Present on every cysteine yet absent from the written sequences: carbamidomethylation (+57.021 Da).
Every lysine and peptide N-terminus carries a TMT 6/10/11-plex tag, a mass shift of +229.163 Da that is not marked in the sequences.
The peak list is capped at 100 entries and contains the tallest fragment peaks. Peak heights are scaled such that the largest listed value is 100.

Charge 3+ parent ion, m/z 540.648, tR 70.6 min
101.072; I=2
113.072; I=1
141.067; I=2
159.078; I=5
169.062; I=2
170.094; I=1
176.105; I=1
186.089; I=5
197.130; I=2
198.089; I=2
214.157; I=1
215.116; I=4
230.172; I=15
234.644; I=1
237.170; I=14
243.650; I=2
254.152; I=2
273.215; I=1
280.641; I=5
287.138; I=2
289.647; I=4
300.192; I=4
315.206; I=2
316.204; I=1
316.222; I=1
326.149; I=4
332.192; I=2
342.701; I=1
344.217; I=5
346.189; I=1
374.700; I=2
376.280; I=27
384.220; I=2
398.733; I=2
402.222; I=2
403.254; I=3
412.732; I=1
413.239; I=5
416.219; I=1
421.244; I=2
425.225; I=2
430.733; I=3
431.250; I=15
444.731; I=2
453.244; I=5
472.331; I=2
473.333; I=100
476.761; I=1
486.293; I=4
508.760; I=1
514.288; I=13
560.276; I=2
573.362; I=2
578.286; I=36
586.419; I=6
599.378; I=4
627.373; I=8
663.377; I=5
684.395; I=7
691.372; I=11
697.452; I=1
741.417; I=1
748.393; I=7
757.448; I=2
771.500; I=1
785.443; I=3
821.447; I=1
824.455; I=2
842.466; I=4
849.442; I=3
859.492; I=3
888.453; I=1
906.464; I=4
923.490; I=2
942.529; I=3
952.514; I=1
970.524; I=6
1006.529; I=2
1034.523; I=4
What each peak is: y1 +K at 376.280 | y2 +P at 473.333 | y2 2+ at 237.170 | y3 +L at 586.419 | y5 +GQ at 771.500 | b1 +N at 344.217 | b2 +S at 431.250 | b3 +M[+15.9949] at 578.286 | b4 +I at 691.372 | b5 +G at 748.393 | b6 +T at 849.442 | b7 +G at 906.464 | b8 +Q at 1034.523 | y4-NH3 at 697.452 | b2-H2O at 413.239 | b3-CH4SO at 514.288 | b3-H2O at 560.276 | b4-CH4SO at 627.373 | b5-CH4SO at 684.395 | b6-CH4SO at 785.443 | b7-CH4SO at 842.466 | b7-H2O at 888.453 | b8-CH4SO at 970.524 | a1 at 316.222 | a2 at 403.254 | a4 at 663.377 | a6 at 821.447 | a8 at 1006.529 | internal GT-H2O at 141.067 | internal GT at 159.078 | internal GQ at 186.089 | internal TGQ at 287.138 | immonium Q at 101.072 | intact tag at 230.172
Sequence: NSM[+15.9949]IGTGQLPK
How sure: 0.99
Runners-up: -
Modifications: oxidation on M3
Elemental formula: C64[13C]8H124N16[15N]2O21S
Monoisotopic mass: 1618.9118 Da
Backbone bonds with an ion: 10 of 10
Protein match: Serine--tRNA ligase (serS, B8FXX3)
Taxon: Desulfitobacterium hafniense
Stretches of unproven order: none

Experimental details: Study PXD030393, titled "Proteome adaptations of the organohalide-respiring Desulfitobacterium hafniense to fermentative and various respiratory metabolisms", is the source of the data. The biological material was derived from Desulfitobacterium hafniense DCB-2. The sample: strain: DCB-2; material: cells; extract: OFF-Gel peptide fraction; fraction: 12. Proteolytic enzyme: trypsin. Instrument and fragmentation method: Orbitrap Fusion Lumos, HCD.